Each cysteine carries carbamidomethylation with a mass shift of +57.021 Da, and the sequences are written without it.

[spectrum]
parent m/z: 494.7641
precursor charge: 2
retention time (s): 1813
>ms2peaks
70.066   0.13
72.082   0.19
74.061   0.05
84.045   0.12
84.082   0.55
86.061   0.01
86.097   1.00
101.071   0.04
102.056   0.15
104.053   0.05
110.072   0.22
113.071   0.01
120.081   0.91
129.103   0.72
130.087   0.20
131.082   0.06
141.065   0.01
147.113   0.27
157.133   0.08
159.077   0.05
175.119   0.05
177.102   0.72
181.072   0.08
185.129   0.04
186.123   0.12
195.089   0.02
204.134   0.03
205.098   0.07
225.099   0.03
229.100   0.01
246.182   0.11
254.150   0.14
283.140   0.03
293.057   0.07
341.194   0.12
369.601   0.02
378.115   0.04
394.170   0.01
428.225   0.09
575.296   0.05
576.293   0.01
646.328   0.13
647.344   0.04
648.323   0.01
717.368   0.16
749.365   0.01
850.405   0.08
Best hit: GTIAAFSHGK
Confidence: 99%
Not ruled out: none found
Mods: none | Chemical formula: C44H69N13O13 | Bonds covered: 8 of 9
Assigned peaks: 86.097 is imm L/I, 120.081 is imm F, 129.103 is y1-18, 84.082 is imm K-17, 147.113 is y1, 110.072 is imm H, 130.087 is y1-17, 717.368 is y7, 254.150 is b3-18, 646.328 is y6, 341.194 is y3, 186.123 is y2-18, 428.225 is y4, 157.133 is int IA-28, 131.082 is a2, 159.077 is b2, 74.061 is imm T, 575.296 is y5, 185.129 is int IA, 204.134 is y2, 225.099 is int SH, 195.089 is int HG, 141.065 is b2-18

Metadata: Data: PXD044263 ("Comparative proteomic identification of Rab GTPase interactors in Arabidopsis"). The sample originates from Arabidopsis thaliana. Sample details: strain: Col-0; material: roots; treatment: naphthyl acetic acid; dose: 5 µM; time: 3 days after treatment (17 days growth); medium: 0.3x Murashige and Skoog, 1% sucrose, liquid; extract: anti-GFP co-immunoprecipitation of crosslinked microsomes. Digest: trypsin. MS instrument: Q Exactive.